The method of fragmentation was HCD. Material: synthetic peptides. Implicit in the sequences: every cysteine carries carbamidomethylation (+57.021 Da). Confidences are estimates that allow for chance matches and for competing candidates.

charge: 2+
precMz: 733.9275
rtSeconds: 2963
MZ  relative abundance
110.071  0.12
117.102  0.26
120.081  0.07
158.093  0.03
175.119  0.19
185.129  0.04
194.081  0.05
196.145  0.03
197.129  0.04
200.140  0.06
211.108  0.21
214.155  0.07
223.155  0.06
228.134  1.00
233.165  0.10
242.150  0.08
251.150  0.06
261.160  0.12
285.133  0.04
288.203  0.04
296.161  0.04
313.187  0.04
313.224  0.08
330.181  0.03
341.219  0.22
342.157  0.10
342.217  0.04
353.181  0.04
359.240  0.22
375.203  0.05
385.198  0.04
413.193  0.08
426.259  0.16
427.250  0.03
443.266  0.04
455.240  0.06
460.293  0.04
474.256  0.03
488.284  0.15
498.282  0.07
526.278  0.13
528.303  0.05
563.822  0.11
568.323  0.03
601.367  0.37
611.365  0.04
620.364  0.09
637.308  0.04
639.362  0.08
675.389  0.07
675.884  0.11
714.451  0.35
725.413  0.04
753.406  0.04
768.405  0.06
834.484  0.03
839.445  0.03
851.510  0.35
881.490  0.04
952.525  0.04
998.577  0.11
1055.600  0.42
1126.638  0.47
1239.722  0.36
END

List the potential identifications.
VQLAGFHILEALR
ID confidence: confident, 99%

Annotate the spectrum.
110.071: Imm-H, 120.081: Imm-F, 158.093: y1-NH3, 175.119: y1, 185.129: internal LA, 200.140: a2, 211.108: b2-NH3, 214.155: internal QL-CO, 223.155: internal HI-CO, 228.134: b2, 242.150: internal QL, 251.150: internal HI, 285.133: internal FH, 288.203: y2, 313.187: internal QLA, 313.224: a3, 341.219: b3, 342.157: internal GFH, 342.217: y3-NH3, 359.240: y3, 413.193: internal AGFH, 426.259: y7++, 455.240: internal GFHI, 488.284: y4, 528.303: y9++, 563.822: y10++, 601.367: y5, 611.365: y11-H2O++, 620.364: y11++, 675.389: y12-H2O++, 675.884: y12-NH3++, 714.451: y6, 725.413: precursor-NH3++, 753.406: b7, 834.484: y7-NH3, 851.510: y7, 998.577: y8, 1055.600: y9, 1126.638: y10, 1239.722: y11

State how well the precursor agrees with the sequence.
The computed m/z is 733.9275; the error is therefore -0.1 ppm.

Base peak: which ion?
The identity of the m/z 228.134 peak is b2: the first 2 residues (VQ), charge 1+.